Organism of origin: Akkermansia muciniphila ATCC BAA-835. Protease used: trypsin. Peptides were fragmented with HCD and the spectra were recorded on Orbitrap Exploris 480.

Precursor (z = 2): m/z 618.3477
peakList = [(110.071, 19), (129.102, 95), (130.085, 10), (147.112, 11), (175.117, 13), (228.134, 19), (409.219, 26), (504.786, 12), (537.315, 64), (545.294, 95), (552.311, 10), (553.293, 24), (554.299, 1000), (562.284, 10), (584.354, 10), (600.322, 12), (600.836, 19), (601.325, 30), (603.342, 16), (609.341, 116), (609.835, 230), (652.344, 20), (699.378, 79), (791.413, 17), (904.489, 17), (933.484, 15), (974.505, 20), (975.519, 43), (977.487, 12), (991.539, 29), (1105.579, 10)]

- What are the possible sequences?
  LNSIRDSFRK, 0.99

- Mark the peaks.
  129.10 -> y_1-18 | 130.09 -> y_1-17 | 147.11 -> y_1 | 228.13 -> b_2 | 504.79 -> y_8^2 | 537.32 -> y_4 | 545.29 -> b_9^2 | 553.29 -> y_9-17^2 | 584.35 -> b_5 | 609.34 -> precursor-18^2 | 609.84 -> precursor-17^2 | 652.34 -> y_5 | 699.38 -> b_6 | 791.41 -> y_6-17 | 904.49 -> y_7-17 | 933.48 -> b_8 | 991.54 -> y_8-17 | 1105.58 -> y_9-17

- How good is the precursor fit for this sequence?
  The mass error is +2.1 ppm, as the calculated m/z is 618.3464.

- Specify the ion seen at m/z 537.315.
  The signal at m/z 537.315 corresponds to y_4, namely the last 4 residues (SFRK), charge 1+.

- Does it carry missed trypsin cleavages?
  2 missed, following R5 and R9.